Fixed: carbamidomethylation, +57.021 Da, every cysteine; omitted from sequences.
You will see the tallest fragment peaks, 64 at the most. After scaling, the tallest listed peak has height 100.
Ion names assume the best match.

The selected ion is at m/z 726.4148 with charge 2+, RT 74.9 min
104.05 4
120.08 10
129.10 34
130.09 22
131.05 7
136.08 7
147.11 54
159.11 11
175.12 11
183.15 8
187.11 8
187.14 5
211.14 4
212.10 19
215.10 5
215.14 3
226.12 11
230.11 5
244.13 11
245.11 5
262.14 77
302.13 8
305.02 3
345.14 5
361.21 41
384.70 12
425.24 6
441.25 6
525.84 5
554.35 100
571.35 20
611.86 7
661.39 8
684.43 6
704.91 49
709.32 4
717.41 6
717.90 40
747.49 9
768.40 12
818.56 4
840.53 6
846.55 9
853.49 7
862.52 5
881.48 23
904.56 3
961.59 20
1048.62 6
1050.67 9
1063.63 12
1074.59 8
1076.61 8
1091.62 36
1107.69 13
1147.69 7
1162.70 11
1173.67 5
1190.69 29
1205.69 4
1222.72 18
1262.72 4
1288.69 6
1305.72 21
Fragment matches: 129.10 (y1-H2O); 130.09 (y1-NH3); 131.05 (b1); 147.11 (y1); 183.15 (internal-PI-CO); 187.11 (internal-VD-CO); 211.14 (internal-PI); 212.10 (b2-H2O); 215.10 (internal-VD); 230.11 (b2); 244.13 (y2-H2O); 245.11 (y2-NH3); 262.14 (y2); 345.14 (b3); 361.21 (y3); 384.70 (b7++); 425.24 (internal-PIVD); 441.25 (b8++); 525.84 (y9++); 554.35 (y10++); 571.35 (y5); 611.86 (y11++); 661.39 (y12++); 684.43 (y6); 717.41 (parent-H2O++); 717.90 (parent-NH3++); 768.40 (b7); 840.53 (y7); 853.49 (a8); 881.48 (b8); 1050.67 (y9); 1063.63 (a10); 1074.59 (b10-NH3); 1091.62 (b10); 1107.69 (y10); 1162.70 (a11); 1173.67 (b11-NH3); 1190.69 (b11); 1205.69 (y11-NH3); 1222.72 (y11); 1288.69 (b12-NH3); 1305.72 (b12)
Best match: [Carbamyl]-SVDGPIRLPIVDK
How sure: 99%
Competing matches: nothing close
Precursor error: +0.5 ppm
Explained intensity: 79%
Bond coverage: 10 of 12
Measured neutral mass: 1450.815 Da

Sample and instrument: Source species: Homo sapiens. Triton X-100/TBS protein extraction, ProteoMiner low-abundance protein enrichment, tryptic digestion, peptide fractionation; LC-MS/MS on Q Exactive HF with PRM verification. Conditions of this sample: material: bladder tissue; method: LC-MS/MS, Q Exactive HF. Protease: trypsin. The spectra were recorded with HCD fragmentation.